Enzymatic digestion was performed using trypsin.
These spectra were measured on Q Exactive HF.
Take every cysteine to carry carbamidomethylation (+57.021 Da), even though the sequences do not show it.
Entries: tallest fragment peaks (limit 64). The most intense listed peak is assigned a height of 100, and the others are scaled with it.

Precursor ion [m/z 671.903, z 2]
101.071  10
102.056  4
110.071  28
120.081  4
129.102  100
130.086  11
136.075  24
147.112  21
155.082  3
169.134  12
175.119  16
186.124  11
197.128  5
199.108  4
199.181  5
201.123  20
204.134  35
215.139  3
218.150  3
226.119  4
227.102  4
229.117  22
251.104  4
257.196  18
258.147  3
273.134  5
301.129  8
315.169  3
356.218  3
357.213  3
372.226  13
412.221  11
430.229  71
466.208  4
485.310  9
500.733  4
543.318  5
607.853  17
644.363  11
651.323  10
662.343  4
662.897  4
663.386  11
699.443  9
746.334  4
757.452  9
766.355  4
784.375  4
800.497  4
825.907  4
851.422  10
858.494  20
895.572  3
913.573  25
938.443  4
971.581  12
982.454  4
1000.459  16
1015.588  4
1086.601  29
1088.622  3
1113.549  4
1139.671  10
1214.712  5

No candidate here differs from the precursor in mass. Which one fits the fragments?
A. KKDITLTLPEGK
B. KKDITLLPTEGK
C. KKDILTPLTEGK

KKDITLTLPEGK, candidate A.

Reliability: secure, 99%
What each peak is: 102.056 -> immonium E, 129.102 -> y1-18, 130.086 -> y1-17, 147.112 -> y1, 186.124 -> y2-18, 197.128 -> int(IT-18), 199.108 -> int(PE-28), 201.123 -> int(DI-28), 204.134 -> y2, 215.139 -> int(IT), 227.102 -> int(PE), 229.117 -> int(DI), 257.196 -> b2, 315.169 -> y3-18, 357.213 -> int(KDI), 372.226 -> b3, 412.221 -> y4-18, 430.229 -> y4, 485.310 -> b4, 543.318 -> y5, 607.853 -> y11^2, 644.363 -> y6, 662.897 -> precursor-18^2, 663.386 -> precursor-17^2, 699.443 -> b6, 757.452 -> y7, 800.497 -> b7, 858.494 -> y8, 895.572 -> b8-18, 913.573 -> b8, 971.581 -> y9, 1086.601 -> y10, 1139.671 -> b10, 1214.712 -> y11